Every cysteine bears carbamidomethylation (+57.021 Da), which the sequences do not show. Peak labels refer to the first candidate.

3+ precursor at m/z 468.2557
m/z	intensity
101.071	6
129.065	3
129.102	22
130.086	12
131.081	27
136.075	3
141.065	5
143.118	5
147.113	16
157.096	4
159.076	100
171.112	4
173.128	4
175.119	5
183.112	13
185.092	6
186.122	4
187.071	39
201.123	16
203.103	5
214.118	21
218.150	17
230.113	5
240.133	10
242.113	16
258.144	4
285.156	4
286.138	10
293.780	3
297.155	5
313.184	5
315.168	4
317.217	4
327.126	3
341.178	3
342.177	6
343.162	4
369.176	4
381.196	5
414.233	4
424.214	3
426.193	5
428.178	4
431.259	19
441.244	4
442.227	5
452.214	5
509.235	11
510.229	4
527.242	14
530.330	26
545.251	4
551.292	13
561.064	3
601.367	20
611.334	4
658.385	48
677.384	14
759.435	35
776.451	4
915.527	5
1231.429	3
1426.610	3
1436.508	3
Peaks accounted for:
ion	m/z
y1+	147.113
y2+	218.150
y3+	317.217
y4+	431.259
y5+	530.330
y6+	601.367
y7+	658.385
y8+	759.435
y10+	915.527
b2+	187.071
b3+	286.138
b6+	545.251
y1-H2O+	129.102
y1-NH3+	130.086
y2-NH3+	201.123
y4-NH3+	414.233
b4-H2O+	369.176
b6-H2O+	527.242
a2+	159.076
a3+	258.144
int GA-CO	101.071
int GA	129.065
int AV-CO	143.118
int GV	157.096
int AV	171.112
int TT-H2O	185.092
int VN-CO	186.122
int TT	203.103
int VN	214.118
int TGA	230.113
int AVN	285.156
int VNV	313.184
int GVTG	315.168
int GAVN	342.177
Potential peptides:
* DAVTTGVTGAVNVAK: 0.99
Modified residues: none
Elemental formula: C59H103N17O22
Calculated mass: 1401.7464 Da
Explained intensity: 72%
From protein: Perilipin-4 (PLIN4, Q96Q06)

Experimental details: The sample derives from Homo sapiens. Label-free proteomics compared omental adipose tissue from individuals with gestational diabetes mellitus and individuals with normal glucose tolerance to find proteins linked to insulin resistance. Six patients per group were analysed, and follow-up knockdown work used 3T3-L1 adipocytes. Recorded for this sample: material: omental adipose tissue; method: label-free, Q Exactive. Protease for the digest: trypsin. Fragmentation type: HCD.